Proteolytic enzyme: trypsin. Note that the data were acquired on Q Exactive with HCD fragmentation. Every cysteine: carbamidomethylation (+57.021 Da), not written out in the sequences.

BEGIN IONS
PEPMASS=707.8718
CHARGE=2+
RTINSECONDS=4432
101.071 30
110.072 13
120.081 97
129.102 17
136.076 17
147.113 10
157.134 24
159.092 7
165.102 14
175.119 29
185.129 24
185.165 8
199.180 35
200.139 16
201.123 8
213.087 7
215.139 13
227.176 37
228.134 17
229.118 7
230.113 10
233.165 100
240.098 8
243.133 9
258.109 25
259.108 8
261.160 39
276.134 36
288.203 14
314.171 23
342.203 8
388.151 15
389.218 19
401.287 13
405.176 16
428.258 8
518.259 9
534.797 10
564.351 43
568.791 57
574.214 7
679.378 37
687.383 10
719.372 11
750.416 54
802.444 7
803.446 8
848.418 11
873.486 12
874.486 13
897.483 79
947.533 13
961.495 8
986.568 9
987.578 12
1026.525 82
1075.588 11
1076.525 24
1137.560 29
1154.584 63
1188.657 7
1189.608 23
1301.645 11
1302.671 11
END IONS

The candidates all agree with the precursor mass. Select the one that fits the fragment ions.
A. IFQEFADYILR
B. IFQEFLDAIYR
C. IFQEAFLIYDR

A, namely IFQEFADYILR.

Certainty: secure, 99%
Annotated peaks:
| m/z | ion |
|---|---|
| 101.071 | immonium Q |
| 120.081 | immonium F |
| 136.076 | immonium Y |
| 175.119 | y_1+ |
| 230.113 | QE-CO internal |
| 233.165 | a_2+ |
| 240.098 | QE-H2O internal |
| 258.109 | QE internal |
| 261.160 | b_2+ |
| 276.134 | FQ internal |
| 288.203 | y_2+ |
| 389.218 | b_3+ |
| 401.287 | y_3+ |
| 405.176 | FQE internal |
| 518.259 | b_4+ |
| 564.351 | y_4+ |
| 568.791 | y_9-H2O++ |
| 679.378 | y_5+ |
| 750.416 | y_6+ |
| 897.483 | y_7+ |
| 1026.525 | y_8+ |
| 1137.560 | y_9-NH3+ |
| 1154.584 | y_9+ |
| 1301.645 | y_10+ |
Probably co-isolated: ILIDIEGLSWEK [z=2] - y_1+ 147.113, b_2+ 227.176, y_6+ 719.372, y_7+ 848.418, y_8+ 961.495, y_9+ 1076.525, y_10+ 1189.608